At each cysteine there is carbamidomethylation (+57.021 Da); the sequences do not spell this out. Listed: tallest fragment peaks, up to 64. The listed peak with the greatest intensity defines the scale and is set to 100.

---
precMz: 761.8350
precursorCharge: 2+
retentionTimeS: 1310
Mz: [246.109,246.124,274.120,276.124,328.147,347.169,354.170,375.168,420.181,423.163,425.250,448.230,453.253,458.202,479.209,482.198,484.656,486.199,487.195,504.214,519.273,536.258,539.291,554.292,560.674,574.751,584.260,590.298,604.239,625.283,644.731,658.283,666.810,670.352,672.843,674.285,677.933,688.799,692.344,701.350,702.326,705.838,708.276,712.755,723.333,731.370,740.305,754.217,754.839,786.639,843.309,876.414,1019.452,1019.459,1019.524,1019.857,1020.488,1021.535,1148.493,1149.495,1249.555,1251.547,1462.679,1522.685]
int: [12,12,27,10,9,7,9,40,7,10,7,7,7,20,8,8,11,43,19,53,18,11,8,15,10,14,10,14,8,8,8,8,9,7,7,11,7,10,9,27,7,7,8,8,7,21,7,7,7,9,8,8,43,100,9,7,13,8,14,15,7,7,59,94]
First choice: CLTEPGSGSDAAAMR
Est. probability: 0.80
Observed mass: 1521.655 Da
Assigned peaks: 246.124 (a2), 274.120 (b2), 328.147 (int TEP), 347.169 (a3), 375.168 (b3), 448.230 (y4), 486.199 (b4-H2O), 504.214 (b4), 519.273 (y5), 574.751 (y12 2+), 625.283 (y13 2+), 658.283 (b6), 1019.459 (y11), 1148.493 (y12), 1149.495 (y12 iso1), 1249.555 (y13)

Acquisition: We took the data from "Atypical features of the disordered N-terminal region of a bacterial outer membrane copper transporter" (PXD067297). The sample analysed here came from Caulobacter vibrioides NA1000. Periplasmic/OM extraction with Zwittergent, FASP digestion with trypsin or trypsin/Glu-C, nanoElute C18 column, timsTOF Pro PASEF, Mascot search. Experimental condition: strain: NA1000; medium: PYE. Protein digestion was performed with trypsin. Run on timsTOF Pro.